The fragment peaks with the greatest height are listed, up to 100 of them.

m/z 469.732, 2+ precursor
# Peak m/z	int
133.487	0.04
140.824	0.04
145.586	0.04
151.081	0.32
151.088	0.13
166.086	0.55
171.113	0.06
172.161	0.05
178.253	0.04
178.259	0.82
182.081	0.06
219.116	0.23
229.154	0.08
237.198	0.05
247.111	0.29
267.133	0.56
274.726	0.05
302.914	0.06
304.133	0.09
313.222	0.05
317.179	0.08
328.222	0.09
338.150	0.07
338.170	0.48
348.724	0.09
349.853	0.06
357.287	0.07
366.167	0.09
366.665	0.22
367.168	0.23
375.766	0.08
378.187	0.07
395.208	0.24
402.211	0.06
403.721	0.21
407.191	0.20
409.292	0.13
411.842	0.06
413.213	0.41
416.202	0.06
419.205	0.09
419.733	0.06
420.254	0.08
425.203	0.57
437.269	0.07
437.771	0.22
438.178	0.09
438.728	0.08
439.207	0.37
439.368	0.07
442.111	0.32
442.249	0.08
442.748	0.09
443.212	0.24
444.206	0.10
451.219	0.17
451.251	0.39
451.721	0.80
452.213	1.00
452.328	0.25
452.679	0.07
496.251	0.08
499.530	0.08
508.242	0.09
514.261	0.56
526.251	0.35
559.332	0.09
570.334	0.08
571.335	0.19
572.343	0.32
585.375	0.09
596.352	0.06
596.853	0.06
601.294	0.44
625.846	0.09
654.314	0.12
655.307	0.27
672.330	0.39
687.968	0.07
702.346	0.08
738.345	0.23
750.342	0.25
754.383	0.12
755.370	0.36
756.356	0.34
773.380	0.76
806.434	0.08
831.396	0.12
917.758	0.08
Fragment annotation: 166.086: y1, 171.113: b2, 267.133: y2, 338.170: y3, 395.208: b4-H2O, 407.191: y4-H2O, 413.213: b4, 425.203: y4, 496.251: b5-H2O, 508.242: y5-H2O, 514.261: b5, 526.251: y5, 601.294: b6, 654.314: y6, 655.307: b7-NH3, 672.330: b7, 750.342: y7-H2O, 755.370: b8-H2O, 756.356: b8-NH3, 773.380: b8
Possible sequences:
#1 VANQTSATF	confident
Modifications: none
Formula: C40H63N11O15
Monoisotopic mass: 937.4505 Da
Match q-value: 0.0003
Protein: 26S proteasome regulatory subunit 4 (PSMC1, P62191)
Position in protein: 239-247
Observed mass: 937.449 Da

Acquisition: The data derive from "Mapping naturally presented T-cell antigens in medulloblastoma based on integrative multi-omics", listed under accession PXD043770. Sampled organism(s): Homo sapiens. Recorded for this sample: material: brain tumor tissue; clinical group: medulloblastoma; extract: HLA class I immunoprecipitation (W6/32). Was there a digestion step? No, the peptides were measured without protease treatment. How were the spectra acquired? On Orbitrap Fusion Lumos, using CID.